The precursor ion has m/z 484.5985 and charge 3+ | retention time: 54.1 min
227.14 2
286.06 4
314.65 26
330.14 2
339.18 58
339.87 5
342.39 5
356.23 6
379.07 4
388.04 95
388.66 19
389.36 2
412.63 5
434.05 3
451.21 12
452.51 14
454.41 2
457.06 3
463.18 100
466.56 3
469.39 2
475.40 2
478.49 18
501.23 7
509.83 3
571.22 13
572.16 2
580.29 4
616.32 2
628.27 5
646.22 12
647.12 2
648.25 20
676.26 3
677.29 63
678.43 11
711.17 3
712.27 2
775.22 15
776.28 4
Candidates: {"(+304.21)-EHGM(+15.99)PEK(+304.21)": 0.99}
Modifications: a TMTpro tag on the N-terminus, oxidation on M4 and a TMTpro tag on K7
Monoisotopic mass: 1450.7735 Da
Error: +0.1 ppm
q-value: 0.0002
Protein match: PHD finger protein 20-like protein 1 (PHF20L1, A8MW92)
Residues: 910-916
Residues whose order the peaks leave open: none
Ions assigned:
388.04 b4^2
677.29 y3
339.18 y3^2
314.65 b3^2
478.49 precursor-H2O^3
775.22 b4
571.22 b2
451.21 y1
678.43 y3 isotope
412.63 y4^2
628.27 b3
580.29 y2
286.06 b2^2
379.07 b4-H2O^2
776.28 b4 isotope
509.83 y6^2
572.16 b2 isotope

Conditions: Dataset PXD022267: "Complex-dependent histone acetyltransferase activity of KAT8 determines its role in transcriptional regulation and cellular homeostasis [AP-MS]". The origin of the sample is Homo sapiens. Sample details: strain: THP-1; material: cells, anti-FLAG immunoprecipitate; treatment: anti-FLAG pull-down; mixed bait: parental, FLAG-KANSL2, FLAG-KANSL3, FLAG-KAT8. The proteins underwent trypsin digestion. Mass spectrometer: Orbitrap Fusion Lumos. Fragmentation method: CID. Fragment m/z values are accurate only to about 0.5.